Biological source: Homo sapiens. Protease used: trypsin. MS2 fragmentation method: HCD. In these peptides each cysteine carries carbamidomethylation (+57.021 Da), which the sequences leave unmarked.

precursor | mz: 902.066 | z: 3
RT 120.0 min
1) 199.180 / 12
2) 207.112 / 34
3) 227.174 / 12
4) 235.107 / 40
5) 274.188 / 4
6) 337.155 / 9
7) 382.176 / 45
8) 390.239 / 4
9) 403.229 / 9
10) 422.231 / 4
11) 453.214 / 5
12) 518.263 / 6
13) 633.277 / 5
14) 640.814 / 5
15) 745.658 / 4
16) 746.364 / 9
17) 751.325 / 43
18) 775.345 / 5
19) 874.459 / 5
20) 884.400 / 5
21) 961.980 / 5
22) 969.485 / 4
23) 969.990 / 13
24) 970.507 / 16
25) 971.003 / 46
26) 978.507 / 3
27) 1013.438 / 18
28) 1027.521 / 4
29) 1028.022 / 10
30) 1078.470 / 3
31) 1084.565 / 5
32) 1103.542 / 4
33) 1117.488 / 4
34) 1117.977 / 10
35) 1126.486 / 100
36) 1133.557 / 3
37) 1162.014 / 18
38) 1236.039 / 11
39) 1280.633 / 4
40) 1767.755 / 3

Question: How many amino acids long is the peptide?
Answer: It has 22 residues.

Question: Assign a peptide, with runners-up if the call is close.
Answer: SFFAPEEENEEDFQMKIDDEVR
Certainty: 99%

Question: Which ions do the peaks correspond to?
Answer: 1126.486 (y18++), 382.176 (b3), 235.107 (b2), 207.112 (a2), 1162.014 (y19++), 1013.438 (y16++), 1117.977 (y18-NH3++), 746.364 (y6), 403.229 (y3), 518.263 (y4), 884.400 (y14++), 874.459 (y7), 633.277 (y5), 453.214 (b4), 640.814 (y10++), 1280.633 (y10), 274.188 (y2), 1117.488 (y18-H2O++), 1767.755 (y14), 1133.557 (y9)

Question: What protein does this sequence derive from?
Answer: Transcription initiation factor TFIID subunit 1 (TAF1, P21675), residues 928 to 949.

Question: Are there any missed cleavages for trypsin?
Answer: Yes: after K16 (1 in all).

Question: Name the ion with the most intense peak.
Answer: m/z 1126.486 is identified as y18++, representing the last 18 residues (PEEENEEDFQMKIDDEVR), charge 2+.